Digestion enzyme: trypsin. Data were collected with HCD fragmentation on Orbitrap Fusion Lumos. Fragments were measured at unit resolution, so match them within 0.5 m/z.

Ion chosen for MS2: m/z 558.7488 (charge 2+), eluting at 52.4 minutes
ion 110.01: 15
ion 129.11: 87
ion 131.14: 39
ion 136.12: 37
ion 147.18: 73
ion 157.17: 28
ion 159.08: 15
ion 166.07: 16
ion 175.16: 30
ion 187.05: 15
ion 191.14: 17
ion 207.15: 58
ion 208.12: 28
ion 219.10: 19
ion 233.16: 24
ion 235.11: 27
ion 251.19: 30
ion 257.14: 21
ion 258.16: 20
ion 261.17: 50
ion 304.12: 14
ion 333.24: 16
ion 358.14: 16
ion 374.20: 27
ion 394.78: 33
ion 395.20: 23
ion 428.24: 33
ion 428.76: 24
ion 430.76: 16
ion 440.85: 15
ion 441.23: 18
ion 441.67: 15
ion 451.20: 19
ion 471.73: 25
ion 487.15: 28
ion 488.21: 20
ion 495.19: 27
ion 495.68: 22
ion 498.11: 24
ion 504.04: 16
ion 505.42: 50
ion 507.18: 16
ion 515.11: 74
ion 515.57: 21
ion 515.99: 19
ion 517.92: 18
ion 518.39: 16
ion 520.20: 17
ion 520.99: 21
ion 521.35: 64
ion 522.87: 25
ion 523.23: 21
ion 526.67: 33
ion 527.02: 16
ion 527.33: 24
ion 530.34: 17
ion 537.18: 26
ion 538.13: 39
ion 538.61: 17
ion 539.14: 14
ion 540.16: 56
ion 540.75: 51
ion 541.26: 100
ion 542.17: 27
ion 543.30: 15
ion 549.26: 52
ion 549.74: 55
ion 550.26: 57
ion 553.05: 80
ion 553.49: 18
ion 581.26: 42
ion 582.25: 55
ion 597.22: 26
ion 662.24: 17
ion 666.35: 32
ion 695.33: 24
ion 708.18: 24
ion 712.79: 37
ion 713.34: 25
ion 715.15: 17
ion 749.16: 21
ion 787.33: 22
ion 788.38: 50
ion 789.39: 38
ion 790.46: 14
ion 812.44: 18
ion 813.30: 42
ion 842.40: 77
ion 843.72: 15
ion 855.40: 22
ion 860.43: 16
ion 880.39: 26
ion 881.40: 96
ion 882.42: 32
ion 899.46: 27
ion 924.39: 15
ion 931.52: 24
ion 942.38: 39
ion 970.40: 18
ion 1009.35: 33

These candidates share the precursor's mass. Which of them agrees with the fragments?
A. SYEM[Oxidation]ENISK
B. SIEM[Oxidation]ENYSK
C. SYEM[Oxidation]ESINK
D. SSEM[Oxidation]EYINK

D = SSEM[Oxidation]EYINK. Series b and y, matched ions: 5 for A, 4 for B, 7 for C and 14 for D.

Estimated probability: 99%
Fragment assignments: y1 = 147.18, y2 = 261.17, y3 = 374.20, y4 = 537.18, y5 = 666.35, y6 = 813.30, y7 = 942.38, y7²⁺ = 471.73, b2 = 175.16, b3 = 304.12, b4 = 451.20, b8 = 970.40, y1-H2O = 129.11, b2-H2O = 157.17, prec-H2O²⁺ = 549.74, immonium Y = 136.12